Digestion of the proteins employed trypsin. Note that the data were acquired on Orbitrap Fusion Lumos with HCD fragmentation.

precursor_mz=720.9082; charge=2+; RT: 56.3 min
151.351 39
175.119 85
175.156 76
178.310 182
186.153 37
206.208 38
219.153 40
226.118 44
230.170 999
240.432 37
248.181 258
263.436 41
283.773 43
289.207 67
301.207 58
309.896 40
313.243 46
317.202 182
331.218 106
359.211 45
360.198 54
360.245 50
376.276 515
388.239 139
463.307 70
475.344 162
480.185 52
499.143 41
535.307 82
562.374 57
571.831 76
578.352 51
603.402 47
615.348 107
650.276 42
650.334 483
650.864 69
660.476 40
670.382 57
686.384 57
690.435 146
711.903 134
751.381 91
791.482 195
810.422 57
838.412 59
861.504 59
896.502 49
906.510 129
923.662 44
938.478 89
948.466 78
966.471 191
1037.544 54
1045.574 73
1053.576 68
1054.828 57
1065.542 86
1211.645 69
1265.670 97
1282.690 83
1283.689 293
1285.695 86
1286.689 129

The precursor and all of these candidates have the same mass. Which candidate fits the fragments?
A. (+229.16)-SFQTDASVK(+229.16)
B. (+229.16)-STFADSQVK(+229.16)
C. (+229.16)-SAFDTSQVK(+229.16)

C, which is (+229.16)-SAFDTSQVK(+229.16).

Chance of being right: 99%
Peak labels: tag ion (230.170) | a1 (289.207) | b1 (317.202) | a2 (360.245) | y1 (376.276) | b2 (388.239) | y2 (475.344) | b3 (535.307) | y3 (603.402) | b4 (650.334) | y4 (690.435) | prec-H2O++ (711.903) | b5 (751.381) | y5 (791.482) | a6 (810.422) | b6 (838.412) | y6 (906.510) | a7 (938.478) | b7-H2O (948.466) | b7 (966.471) | a8 (1037.544) | y7 (1053.576) | b8 (1065.542)